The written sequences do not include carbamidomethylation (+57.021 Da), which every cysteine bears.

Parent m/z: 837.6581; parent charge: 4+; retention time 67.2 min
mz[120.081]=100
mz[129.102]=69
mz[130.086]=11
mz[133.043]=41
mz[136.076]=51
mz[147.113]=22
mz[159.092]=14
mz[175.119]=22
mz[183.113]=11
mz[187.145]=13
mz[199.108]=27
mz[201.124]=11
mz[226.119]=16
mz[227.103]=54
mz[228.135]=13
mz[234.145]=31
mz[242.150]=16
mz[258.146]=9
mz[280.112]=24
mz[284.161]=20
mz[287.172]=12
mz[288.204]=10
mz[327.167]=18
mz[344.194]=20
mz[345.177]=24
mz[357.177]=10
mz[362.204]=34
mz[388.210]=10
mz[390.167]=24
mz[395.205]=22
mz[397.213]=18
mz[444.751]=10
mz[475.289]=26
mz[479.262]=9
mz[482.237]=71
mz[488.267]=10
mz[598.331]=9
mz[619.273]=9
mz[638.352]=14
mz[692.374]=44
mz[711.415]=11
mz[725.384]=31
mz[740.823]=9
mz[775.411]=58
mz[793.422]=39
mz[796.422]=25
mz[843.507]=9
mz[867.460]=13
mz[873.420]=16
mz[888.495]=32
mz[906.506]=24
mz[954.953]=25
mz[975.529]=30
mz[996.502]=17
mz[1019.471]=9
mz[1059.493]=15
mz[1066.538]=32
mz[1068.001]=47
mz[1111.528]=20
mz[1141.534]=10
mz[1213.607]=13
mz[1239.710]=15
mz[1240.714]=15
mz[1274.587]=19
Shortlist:
1) [Carbamyl]-ITHSPLTICFPEYTGANKYDEAASYIQSK	high, 99%
Calculated monoisotopic mass: 3346.5816 Da
Precursor error: +6.5 ppm
Explained intensity: 79%
Species: Homo sapiens
Marked peaks: y1 +K = 147.113, y2 +S = 234.145, y3 +Q = 362.204, y4 +I = 475.289, y5 +Y = 638.352, y6 +S = 725.384, y7 +A = 796.422, y8 +A = 867.460, y9 +E = 996.502, y10 +D = 1111.528, y11 +Y = 1274.587, y16++ = 873.420, y17++ +Y = 954.953, y18++ +E = 1019.471, y19++ +P = 1068.001, y20++ +F = 1141.534, b2 +[Carbamyl]-IT = 258.146, b3 +H = 395.205, b4 +S = 482.237, b6 +PL = 692.374, b7 +T = 793.422, b7++ = 397.213, b8 +I = 906.506, b9 +C = 1066.538, b10 +F = 1213.607, y1-NH3 = 130.086, y3-H2O = 344.194, y3-NH3 = 345.177, y19-NH3++ = 1059.493, b7-H2O = 775.411, b7-H2O++ = 388.210, b8-H2O = 888.495, b8-H2O++ = 444.751, a1 = 129.102, internal-PE-CO = 199.108, internal-PE = 227.103, internal-IQ = 242.150, internal-PEY = 390.167, internal-PEYTGA = 619.273, imm. F = 120.081, imm. C(cam) = 133.043, imm. Y = 136.076

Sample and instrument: The sample derives from Homo sapiens. Peptides were produced with trypsin as the protease. The fragments were produced by HCD.